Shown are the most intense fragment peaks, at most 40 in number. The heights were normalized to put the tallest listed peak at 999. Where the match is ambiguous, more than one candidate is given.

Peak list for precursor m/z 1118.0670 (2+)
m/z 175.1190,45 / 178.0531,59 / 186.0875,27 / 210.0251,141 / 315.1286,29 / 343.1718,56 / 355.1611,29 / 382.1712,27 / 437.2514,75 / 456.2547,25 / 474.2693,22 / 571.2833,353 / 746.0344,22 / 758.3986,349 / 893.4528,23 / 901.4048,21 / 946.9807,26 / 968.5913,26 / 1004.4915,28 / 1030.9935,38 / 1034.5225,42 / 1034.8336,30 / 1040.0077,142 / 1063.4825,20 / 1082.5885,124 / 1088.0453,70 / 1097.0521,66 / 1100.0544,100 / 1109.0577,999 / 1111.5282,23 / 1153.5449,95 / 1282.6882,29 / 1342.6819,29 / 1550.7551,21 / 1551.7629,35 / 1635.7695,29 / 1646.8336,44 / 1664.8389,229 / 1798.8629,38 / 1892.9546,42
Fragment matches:
175.1190  y1
437.2514  y3
893.4528  y7
1153.5449  y9
1664.8389  y14
1892.9546  y16
946.9807  y16++
1004.4915  y17++
343.1718  b3
456.2547  b4
571.2833  b5
1082.5885  b10
1342.6819  b12
1798.8629  b16
1030.9935  b18++
1646.8336  y14-H2O
1109.0577  parent-H2O++
186.0875  QG internal
Peptide candidates:
1) ARDIN(+0.98)AVLIDMERQGDVYR (confidence 90%)
Explained intensity: 63%
Protein match: Double-stranded RNA-specific adenosine deaminase (ADAR, P55265)
Organism: Homo sapiens
Observed mass: 2234.119 Da

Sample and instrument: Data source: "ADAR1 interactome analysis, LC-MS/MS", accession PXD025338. Taxon: Homo sapiens. Recorded for this sample: strain: HEK-293T; material: cells. Protease used: trypsin. Acquisition details: instrument Q Exactive, fragmentation HCD.